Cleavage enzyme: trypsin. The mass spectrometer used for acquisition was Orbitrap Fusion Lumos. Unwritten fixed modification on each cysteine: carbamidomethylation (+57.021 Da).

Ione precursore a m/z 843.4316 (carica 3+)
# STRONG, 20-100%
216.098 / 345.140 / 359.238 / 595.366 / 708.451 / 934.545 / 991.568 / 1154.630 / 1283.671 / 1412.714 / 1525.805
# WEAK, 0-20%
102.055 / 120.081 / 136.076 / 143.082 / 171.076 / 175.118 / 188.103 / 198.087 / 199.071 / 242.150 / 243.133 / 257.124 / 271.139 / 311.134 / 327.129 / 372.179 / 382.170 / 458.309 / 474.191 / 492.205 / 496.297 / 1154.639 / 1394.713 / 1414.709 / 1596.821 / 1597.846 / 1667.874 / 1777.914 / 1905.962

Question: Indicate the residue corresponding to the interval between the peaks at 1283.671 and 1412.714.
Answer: The distance between the peaks is 129.043, which fits the residue mass of glutamate (E), 129.043.

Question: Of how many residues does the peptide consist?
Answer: Peptide length = 22 residues.

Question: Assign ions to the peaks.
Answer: 175.12 = y1+ +R, 359.24 = y3+ +AL, 458.31 = y4+ +V, 595.37 = y5+ +H, 708.45 = y6+ +L, 934.55 = y8+ +PE, 991.57 = y9+ +G, 1154.63 = y10+ +Y, 1283.67 = y11+ +E, 1412.71 = y12+ +E, 1525.81 = y13+ +L, 1667.87 = y15+ +AA, 216.10 = b2+ +NT, 345.14 = b3+ +E, 492.21 = b4+ +F, 1394.71 = y12-H2O+, 1777.91 = y16-H2O+, 198.09 = b2-H2O+, 199.07 = b2-NH3+, 327.13 = b3-H2O+, 188.10 = a2+, 143.08 = int AA, 242.15 = int LQ, 243.13 = int LE, 257.12 = int QQ, 271.14 = int QAA, 372.18 = int LEE, 102.06 = immonium E, 120.08 = immonium F, 136.08 = immonium Y

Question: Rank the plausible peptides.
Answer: NTEFLQQAALEEYGPELHVALR
Estimated probability: 0.99

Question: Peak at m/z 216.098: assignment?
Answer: The peak at m/z 216.098 is assigned to b2+, which represents the first 2 residues (NT), charge 1+.

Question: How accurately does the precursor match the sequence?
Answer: +0.9 ppm, based on a calculated m/z of 843.4308.

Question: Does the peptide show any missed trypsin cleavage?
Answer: No.

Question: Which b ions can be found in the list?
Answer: b2, b3 and b4.